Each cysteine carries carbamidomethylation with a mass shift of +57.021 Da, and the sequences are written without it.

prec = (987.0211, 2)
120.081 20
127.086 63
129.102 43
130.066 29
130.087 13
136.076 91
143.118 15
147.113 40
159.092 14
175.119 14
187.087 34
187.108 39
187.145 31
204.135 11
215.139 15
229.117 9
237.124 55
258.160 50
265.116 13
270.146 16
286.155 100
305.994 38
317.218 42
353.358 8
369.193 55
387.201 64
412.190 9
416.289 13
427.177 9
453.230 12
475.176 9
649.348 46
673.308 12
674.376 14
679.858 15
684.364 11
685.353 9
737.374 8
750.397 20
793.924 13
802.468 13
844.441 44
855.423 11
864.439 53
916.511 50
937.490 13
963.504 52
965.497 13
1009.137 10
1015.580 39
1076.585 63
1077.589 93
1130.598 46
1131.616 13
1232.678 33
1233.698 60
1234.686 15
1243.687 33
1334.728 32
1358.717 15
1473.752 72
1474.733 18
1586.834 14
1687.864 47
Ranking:
1. VWTIDDLDVNKEEVGLK 0.90
Modified residues: none
Elemental formula: C88H141N21O30
Share of listed intensity explained: 47%
Cleavages seen: 14 of 16
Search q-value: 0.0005
From protein: Electron transfer flavoprotein small subunit (etfB1, Q188I4)
Protein positions: 203-219
Protein's organism: Clostridioides difficile
Measured neutral mass: 1972.028 Da
Order taken from the database: G15-L16
Marked peaks:
m/z 286.16: b2
m/z 1473.75: y13
m/z 387.20: b3
m/z 369.19: b3-18
m/z 916.51: y8
m/z 258.16: a2
m/z 1687.86: y15
m/z 1130.60: y10
m/z 844.44: y15^2
m/z 129.10: y1-18
m/z 317.22: y3
m/z 147.11: y1
m/z 1015.58: y9
m/z 1243.69: y11
m/z 187.15: internal-TI-28
m/z 1358.72: y12
m/z 215.14: internal-TI
m/z 679.86: y12^2
m/z 674.38: y6
m/z 1586.83: y14
m/z 159.09: imm. W
m/z 416.29: y4
m/z 802.47: y7
m/z 937.49: y16^2
m/z 130.09: y1-17
m/z 793.92: y14^2
m/z 229.12: internal-ID
m/z 737.37: y13^2

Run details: Sample source (organism): Clostridioides difficile 630. Conditions of this sample: strain: 630; material: spores; extract: total spore proteins, urea 8 M. For digestion, trypsin was used. Data were collected with HCD fragmentation on Q Exactive HF.